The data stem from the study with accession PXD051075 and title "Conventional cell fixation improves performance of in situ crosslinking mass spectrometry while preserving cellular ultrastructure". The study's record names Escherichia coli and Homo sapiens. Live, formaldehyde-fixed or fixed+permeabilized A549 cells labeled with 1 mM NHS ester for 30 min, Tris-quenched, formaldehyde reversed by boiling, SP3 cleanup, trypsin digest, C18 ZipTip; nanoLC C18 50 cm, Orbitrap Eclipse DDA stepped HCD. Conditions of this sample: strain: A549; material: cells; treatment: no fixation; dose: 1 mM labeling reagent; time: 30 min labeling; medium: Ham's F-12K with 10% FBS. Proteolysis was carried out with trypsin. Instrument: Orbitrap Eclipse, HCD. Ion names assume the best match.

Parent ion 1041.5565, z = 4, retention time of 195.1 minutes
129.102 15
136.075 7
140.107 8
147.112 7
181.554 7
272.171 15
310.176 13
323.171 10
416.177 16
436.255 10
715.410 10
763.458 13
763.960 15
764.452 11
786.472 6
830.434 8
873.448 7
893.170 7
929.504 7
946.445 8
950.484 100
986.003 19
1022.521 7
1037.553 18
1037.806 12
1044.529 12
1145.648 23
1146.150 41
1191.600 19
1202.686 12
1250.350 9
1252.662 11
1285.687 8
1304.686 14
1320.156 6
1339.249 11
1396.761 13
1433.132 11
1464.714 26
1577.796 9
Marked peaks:
y1	147.112
y2	310.176
y12^2	763.960
y19^2	1146.150
y20^2	1202.686
y22^2	1339.249
y22^3	893.170
y23^2	1396.761
y33^3	1250.350
y1-H2O	129.102
immonium Y	136.075
Shortlist:
1) KDGNASGTTLLEALDC[+57.0215]ILPPTRPTDK[+57.0215]PLRLPLQDVYK (confidence 0.30)
2) KDGNASGTTLLEALDC[+57.0215]ILPPTRPTDKPLRLPLQD[+57.0215]VYK (confidence 0.05)
Precursor neutral mass: 4162.197 Da